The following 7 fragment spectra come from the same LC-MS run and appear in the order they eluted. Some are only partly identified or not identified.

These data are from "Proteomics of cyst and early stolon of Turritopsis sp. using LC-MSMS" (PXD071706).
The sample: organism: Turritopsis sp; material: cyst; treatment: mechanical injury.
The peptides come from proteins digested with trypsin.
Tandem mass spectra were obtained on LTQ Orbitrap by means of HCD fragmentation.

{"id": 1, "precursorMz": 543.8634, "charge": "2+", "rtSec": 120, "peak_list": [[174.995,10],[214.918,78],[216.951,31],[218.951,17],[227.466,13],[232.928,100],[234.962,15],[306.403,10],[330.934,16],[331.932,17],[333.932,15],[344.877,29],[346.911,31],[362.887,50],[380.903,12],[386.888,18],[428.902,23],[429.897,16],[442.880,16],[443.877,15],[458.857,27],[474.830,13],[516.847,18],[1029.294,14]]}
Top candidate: unidentified

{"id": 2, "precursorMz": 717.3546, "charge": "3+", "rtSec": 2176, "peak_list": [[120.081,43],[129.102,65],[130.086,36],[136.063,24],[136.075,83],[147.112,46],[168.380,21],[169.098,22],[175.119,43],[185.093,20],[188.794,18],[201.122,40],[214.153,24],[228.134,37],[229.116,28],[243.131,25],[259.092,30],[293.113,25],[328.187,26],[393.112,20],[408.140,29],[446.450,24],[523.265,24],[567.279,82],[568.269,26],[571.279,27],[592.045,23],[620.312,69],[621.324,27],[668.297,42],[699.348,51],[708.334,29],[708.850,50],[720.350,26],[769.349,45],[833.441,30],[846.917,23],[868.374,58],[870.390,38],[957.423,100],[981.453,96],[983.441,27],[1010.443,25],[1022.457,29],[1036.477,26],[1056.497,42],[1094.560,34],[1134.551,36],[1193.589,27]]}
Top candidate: TTNIHGDEIIVSTTSNYER (99%)
Share of listed intensity explained: 37%
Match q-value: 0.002
Order not fixed by the main ion series: T1-H5, G6-E8, S15-E18
Ion assignments: 136.075 [imm. Y], 175.119 [y1], 185.093 [b2-H2O], 567.279 [b5], 668.297 [y5], 769.349 [y6], 868.374 [b8], 870.390 [y7], 957.423 [y8], 981.453 [b9], 1056.497 [y9], 1094.560 [b10]

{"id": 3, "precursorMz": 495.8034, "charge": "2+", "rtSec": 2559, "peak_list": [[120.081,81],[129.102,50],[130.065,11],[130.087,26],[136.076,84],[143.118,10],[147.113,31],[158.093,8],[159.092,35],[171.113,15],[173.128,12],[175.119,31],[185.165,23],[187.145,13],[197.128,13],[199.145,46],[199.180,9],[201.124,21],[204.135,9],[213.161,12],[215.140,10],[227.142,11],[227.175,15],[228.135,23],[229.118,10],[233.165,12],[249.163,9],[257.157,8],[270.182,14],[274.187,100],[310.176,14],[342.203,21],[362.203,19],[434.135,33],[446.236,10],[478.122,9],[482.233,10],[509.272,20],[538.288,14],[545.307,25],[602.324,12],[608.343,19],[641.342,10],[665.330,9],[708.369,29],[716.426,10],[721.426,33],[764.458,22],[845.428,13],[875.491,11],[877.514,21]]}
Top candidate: none found

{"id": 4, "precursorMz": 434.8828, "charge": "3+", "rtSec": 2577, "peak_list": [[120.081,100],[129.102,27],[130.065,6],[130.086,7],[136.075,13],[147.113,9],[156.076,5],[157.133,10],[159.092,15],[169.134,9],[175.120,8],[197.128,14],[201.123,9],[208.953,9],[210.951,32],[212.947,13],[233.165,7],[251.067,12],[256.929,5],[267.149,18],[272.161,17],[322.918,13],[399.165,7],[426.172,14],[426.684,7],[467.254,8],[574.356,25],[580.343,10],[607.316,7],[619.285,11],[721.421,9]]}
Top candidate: no reliable match

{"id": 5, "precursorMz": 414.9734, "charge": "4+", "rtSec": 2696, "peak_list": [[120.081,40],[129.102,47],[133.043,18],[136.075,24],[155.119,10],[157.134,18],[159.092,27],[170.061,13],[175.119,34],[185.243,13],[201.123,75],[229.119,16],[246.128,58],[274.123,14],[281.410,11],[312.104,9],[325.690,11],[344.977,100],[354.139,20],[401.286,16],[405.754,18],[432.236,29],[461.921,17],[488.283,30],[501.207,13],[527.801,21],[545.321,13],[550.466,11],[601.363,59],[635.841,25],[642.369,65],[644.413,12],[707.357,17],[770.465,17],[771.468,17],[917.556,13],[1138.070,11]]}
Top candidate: IC[Carbamidomethyl]LTDHFKPLWAR (99%)
Share of listed intensity explained: 43%
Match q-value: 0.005
Order not fixed by the main ion series: I1-C2, T4-D5, H6-F7, W11-A12
Ion assignments: 120.081 [imm. F], 133.043 [imm. C(cam)], 159.092 [imm. W], 175.119 [y1], 246.128 [a2], 274.123 [b2], 354.139 [TDH internal], 432.236 [y3], 461.921 [y11^3], 501.207 [TDHF internal], 527.801 [y8^2], 545.321 [y4], 635.841 [y10^2], 642.369 [y5], 770.465 [y6]

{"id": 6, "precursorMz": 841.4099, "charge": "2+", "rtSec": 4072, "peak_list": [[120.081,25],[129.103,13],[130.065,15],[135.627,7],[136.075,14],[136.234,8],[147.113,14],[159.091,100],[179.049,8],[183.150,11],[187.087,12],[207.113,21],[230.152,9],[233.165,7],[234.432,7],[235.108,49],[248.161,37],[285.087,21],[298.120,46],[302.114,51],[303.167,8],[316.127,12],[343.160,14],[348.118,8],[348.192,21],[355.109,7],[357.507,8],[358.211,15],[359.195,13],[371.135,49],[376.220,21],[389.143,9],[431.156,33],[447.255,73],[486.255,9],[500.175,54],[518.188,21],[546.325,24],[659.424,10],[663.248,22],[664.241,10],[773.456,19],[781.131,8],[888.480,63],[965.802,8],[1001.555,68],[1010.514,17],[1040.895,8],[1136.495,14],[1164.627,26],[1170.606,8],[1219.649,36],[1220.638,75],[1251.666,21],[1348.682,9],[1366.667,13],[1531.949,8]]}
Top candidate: unknown

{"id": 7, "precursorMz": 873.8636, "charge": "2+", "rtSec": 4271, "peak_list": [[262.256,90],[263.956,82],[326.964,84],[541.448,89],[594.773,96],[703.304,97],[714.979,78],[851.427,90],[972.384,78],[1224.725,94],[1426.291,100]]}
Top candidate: unknown